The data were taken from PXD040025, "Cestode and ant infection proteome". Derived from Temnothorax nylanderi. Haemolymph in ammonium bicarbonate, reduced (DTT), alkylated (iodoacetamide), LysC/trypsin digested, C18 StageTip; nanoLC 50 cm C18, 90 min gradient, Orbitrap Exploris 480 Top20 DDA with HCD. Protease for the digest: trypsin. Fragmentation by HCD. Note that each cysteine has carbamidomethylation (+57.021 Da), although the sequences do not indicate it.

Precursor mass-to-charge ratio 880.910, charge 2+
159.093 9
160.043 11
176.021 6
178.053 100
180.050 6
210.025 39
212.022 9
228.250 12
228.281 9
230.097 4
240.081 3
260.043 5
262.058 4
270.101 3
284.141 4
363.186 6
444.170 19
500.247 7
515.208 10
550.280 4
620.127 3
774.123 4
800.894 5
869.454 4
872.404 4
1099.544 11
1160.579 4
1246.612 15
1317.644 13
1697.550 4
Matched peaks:
159.093: W immonium
230.097: a2
240.081: b2-H2O
363.186: y3
444.170: b3
500.247: y4
515.208: b4
550.280: y9++
800.894: y13++
869.454: y7
872.404: parent-NH3++
1099.544: y9
1246.612: y10
1317.644: y11
Top hit: CPWAFTEQQLHSEK (prob. 99%)
PTMs: only the fixed ones
Chemical formula: C78H113N21O24S
Monoisotopic mass: 1759.7988 Da
Explained intensity: 34%
Cleavages seen: 7 of 13
Observed mass: 1759.805 Da
Order taken from the database: P2-W3, T6-E7, Q8-L10, S12-K14